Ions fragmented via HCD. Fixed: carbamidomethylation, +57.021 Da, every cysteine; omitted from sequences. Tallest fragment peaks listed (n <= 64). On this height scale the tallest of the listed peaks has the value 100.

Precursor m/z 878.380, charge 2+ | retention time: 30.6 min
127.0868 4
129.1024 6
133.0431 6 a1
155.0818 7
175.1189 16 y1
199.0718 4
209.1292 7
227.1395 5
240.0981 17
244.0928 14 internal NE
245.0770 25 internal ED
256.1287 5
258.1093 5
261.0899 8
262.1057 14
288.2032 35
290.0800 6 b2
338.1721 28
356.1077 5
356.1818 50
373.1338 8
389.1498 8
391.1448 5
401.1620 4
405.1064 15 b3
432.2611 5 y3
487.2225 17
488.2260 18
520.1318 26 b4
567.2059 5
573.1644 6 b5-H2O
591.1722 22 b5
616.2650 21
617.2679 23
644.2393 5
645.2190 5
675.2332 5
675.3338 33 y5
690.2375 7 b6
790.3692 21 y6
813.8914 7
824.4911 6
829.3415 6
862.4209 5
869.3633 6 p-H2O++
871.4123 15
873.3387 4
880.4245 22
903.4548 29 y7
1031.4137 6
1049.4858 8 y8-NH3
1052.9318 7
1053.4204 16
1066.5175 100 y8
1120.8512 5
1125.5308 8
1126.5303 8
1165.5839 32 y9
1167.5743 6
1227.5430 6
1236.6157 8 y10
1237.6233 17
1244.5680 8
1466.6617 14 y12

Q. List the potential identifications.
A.
1. CEDDAVYLDNEKER (0.99)

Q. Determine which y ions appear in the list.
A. y1, y3, y5, y6, y7, y8, y9, y10 and y12.